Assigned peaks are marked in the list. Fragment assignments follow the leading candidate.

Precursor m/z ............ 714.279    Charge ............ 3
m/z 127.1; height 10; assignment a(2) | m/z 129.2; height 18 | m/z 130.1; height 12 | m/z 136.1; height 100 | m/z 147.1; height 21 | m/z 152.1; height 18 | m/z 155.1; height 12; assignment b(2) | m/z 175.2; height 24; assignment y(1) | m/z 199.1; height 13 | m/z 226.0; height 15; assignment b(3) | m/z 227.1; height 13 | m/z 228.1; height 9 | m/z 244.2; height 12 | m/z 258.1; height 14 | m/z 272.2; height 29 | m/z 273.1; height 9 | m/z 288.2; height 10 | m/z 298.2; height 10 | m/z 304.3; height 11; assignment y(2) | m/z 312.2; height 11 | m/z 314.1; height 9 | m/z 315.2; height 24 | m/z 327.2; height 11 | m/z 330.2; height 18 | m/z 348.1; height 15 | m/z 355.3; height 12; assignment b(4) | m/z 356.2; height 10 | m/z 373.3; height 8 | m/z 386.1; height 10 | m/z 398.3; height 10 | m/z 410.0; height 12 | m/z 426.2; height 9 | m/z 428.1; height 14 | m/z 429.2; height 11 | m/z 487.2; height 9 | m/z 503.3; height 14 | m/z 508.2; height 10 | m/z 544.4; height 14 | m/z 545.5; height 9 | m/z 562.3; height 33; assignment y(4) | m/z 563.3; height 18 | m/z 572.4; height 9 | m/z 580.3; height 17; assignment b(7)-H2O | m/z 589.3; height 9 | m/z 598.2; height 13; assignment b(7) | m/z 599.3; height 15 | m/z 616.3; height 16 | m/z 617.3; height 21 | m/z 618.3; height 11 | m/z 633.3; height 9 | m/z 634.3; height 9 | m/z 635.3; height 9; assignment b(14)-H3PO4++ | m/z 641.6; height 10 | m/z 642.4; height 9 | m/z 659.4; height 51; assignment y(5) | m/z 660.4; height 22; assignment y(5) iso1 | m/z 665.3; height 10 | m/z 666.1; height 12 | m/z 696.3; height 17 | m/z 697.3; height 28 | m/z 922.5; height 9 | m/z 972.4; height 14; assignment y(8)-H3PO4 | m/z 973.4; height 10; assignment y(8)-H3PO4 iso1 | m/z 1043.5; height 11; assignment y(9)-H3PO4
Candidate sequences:
1) GPAETAAADSEADT(ph)DPEEER - highly likely, 90%
Modifications: phosphorylation on T14
Formula: C81H126N23O43P
Bonds covered: 8 of 19
From protein: F-box only protein 31 (Fbxo31, Q3TQF0)
Measured neutral mass: 2139.815 Da

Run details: The material is from Mus musculus. The instrument used was Orbitrap Fusion Lumos. Fragments were measured at unit resolution, so match them within 0.5 m/z.